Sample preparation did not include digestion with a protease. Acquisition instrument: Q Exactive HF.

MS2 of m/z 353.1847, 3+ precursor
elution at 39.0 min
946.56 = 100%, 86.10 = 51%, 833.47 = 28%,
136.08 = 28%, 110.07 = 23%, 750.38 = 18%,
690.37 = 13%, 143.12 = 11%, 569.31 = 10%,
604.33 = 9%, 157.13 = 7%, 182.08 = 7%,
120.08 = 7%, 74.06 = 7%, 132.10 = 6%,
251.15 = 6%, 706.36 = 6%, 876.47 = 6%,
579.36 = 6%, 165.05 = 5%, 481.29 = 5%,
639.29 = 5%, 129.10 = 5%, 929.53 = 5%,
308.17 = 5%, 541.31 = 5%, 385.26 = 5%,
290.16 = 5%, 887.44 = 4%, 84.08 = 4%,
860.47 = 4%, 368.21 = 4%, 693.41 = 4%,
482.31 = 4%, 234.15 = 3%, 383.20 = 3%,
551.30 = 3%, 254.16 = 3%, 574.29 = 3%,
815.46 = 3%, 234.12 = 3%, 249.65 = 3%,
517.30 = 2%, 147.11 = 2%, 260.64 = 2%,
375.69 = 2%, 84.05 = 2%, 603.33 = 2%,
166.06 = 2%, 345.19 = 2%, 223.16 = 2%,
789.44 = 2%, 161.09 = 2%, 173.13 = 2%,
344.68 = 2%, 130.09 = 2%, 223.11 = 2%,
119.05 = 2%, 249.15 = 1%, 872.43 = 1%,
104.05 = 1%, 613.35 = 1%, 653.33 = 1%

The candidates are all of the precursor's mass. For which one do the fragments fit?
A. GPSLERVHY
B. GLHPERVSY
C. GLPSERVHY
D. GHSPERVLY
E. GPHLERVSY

B. b and y ions with a match: 2 for A, 9 for B, 3 for C, 2 for D and 5 for E.

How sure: 99%
Annotated peaks: 182.08: y1; 653.33: y5; 750.38: y6; 375.69: y6^2; 887.44: y7; 308.17: b3; 690.37: b6; 789.44: b7; 876.47: b8; 290.16: b3-H2O; 143.12: a2; 383.20: PER internal; 569.31: PERVS internal; 84.05: imm(E-H2O); 86.10: imm(L/I); 110.07: imm(H); 136.08: imm(Y)
Likely also present: IPRNPPPRL, charge 3, m/z 353.89; its peaks: 132.10: y1; 385.26: y3; 481.29: b4; 482.31: y4; 579.36: y5; 693.41: y6; 946.56: y8